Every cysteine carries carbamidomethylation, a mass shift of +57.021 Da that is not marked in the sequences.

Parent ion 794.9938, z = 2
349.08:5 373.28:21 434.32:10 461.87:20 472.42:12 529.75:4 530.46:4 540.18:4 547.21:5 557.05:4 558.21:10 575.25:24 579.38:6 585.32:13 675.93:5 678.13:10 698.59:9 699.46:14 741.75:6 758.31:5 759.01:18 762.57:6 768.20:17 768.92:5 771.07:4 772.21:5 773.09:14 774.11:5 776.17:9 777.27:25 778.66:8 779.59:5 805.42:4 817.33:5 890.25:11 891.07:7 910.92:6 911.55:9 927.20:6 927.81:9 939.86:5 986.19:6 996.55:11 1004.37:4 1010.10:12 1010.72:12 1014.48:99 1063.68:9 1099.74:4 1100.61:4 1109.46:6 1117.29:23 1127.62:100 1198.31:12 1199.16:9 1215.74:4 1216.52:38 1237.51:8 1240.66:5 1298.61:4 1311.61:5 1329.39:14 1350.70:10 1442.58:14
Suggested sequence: FSNIISQTLLVLLK, probability 99%
PTMs: none; Formula: C75H129N17O20; Monoisotopic mass: 1587.9600 Da; Error: +8.2 ppm; Explained intensity: 61%; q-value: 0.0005
Ions assigned: 349.08 [b3], 373.28 [y3], 461.87 [b4], 472.42 [y4], 547.21 [a5], 557.05 [b5-H2O], 558.21 [b5-NH3], 575.25 [b5], 585.32 [y5], 678.13 [y12²⁺], 698.59 [y6], 772.21 [b7-H2O], 773.09 [b7-NH3], 774.11 [b7-NH3+i], 996.55 [y9-H2O], 1004.37 [b9], 1014.48 [y9], 1100.61 [b10-NH3], 1109.46 [y10-H2O], 1117.29 [b10], 1127.62 [y10], 1216.52 [b11], 1240.66 [y11], 1311.61 [b12-H2O], 1329.39 [b12], 1442.58 [b13]

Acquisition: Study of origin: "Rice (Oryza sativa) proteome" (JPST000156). The sample comes from Oryza sativa. Sample conditions: material: undifferentiated cultured cells; extract: tryptic digest; fraction: IEF fraction 5. Proteins were cut into peptides with trypsin. Measurements were performed with LTQ Orbitrap as the instrument. Fragment masses are of low resolution, good to about 0.5 m/z.